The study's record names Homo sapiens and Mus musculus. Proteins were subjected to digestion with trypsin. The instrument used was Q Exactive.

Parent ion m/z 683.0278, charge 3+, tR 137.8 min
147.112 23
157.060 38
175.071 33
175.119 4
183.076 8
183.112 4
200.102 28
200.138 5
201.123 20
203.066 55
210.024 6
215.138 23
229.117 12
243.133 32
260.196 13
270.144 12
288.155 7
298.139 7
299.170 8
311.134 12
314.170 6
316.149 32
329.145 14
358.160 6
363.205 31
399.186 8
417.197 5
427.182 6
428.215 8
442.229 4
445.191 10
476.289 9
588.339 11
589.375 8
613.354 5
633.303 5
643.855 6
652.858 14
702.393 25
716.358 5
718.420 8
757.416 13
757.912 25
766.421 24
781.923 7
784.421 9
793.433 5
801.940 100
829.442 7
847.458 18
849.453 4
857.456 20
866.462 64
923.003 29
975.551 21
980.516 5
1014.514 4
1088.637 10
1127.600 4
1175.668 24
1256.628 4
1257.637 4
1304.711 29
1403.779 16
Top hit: SDLEAQVESLKEELLCLK
Certainty: 50%
Alternative assignments: SDLEAQVESLKEELICLK, 50%
Matched peaks for the leading candidate: [(147.112, "y1+"), (175.071, "a2+"), (183.112, "internal-SL-H2O"), (200.102, "internal-AQ"), (201.123, "internal-SL"), (203.066, "b2+"), (215.138, "internal-LE-CO"), (229.117, "internal-DL"), (243.133, "internal-LE"), (260.196, "y2+"), (288.155, "a3+"), (298.139, "b3-H2O+"), (299.170, "internal-AQV"), (311.134, "internal-EAQ-H2O"), (314.170, "internal-LEA"), (316.149, "b3+"), (329.145, "internal-EAQ"), (358.160, "internal-DLE"), (363.205, "y3+"), (417.197, "a4+"), (427.182, "b4-H2O+"), (428.215, "internal-EAQV"), (442.229, "internal-LEAQ"), (445.191, "b4+"), (476.289, "y4+"), (588.339, "y10++"), (589.375, "y5+"), (643.855, "y11-H2O++"), (652.858, "y11++"), (702.393, "y12++"), (718.420, "y6+"), (757.416, "y13-H2O++"), (757.912, "y13-NH3++"), (766.421, "y13++"), (793.433, "y14-NH3++"), (801.940, "y14++"), (829.442, "y7-H2O+"), (847.458, "y7+"), (857.456, "y15-H2O++"), (866.462, "y15++"), (923.003, "y16++"), (975.551, "y8+"), (980.516, "y17++"), (1088.637, "y9+"), (1175.668, "y10+"), (1304.711, "y11+"), (1403.779, "y12+")]